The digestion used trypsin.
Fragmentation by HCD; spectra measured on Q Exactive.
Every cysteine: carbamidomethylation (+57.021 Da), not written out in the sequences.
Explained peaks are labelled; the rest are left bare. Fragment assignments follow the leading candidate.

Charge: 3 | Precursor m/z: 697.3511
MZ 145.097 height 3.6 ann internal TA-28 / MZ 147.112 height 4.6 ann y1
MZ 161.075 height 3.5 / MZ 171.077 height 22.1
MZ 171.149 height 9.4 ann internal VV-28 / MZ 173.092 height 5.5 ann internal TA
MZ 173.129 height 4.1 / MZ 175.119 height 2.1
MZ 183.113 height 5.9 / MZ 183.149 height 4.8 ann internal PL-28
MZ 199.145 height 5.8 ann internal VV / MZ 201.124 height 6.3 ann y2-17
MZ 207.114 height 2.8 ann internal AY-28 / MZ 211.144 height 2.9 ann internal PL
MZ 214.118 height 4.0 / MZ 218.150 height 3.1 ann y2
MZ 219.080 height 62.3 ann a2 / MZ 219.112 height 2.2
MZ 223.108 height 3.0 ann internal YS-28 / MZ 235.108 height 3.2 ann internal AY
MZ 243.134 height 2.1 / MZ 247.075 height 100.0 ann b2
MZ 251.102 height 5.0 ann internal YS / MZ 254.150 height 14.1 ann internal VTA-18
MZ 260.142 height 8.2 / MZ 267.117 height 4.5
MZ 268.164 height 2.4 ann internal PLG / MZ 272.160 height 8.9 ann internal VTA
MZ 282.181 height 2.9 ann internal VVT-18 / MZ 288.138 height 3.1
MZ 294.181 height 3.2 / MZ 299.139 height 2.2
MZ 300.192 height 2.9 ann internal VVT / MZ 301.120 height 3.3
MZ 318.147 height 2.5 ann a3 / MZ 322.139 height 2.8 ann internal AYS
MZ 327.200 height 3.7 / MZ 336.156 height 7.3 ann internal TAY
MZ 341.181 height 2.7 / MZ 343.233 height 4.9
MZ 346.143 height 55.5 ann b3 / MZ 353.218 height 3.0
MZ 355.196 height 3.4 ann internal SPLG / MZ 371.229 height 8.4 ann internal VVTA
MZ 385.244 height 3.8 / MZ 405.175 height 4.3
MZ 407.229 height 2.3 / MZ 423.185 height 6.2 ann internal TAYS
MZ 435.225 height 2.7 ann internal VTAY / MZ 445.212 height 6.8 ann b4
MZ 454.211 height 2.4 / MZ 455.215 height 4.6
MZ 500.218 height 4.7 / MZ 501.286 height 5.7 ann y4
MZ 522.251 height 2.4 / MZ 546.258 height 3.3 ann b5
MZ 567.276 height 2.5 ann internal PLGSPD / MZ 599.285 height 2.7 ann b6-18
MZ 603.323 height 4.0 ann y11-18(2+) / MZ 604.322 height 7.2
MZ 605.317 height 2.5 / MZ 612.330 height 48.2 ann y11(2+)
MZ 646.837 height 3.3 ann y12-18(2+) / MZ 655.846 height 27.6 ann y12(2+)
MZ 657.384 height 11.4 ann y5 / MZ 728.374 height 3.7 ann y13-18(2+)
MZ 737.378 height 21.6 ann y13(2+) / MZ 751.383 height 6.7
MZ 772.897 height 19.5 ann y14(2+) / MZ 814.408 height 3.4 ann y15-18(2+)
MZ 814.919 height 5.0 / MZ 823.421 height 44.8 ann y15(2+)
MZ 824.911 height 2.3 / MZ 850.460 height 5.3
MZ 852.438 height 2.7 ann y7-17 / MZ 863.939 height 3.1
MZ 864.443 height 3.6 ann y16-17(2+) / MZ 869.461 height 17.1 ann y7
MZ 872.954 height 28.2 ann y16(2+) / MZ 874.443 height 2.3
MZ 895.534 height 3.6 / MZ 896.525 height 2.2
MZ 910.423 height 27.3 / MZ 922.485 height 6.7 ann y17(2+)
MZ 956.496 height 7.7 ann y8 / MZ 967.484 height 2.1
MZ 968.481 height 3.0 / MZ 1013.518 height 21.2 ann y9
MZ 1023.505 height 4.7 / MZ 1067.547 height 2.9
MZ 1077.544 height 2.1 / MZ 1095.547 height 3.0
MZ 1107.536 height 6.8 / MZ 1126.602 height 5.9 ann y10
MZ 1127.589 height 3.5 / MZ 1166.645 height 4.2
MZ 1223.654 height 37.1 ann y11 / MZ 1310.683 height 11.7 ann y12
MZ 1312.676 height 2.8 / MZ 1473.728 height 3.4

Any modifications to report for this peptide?
No, nothing to report.

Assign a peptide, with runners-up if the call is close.
1) DMVVTAYSPLGSPDRPWAK | near certain, 99%

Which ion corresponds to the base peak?
The ion at m/z 247.075 is b2, corresponding to the first 2 residues (DM), charge 1+.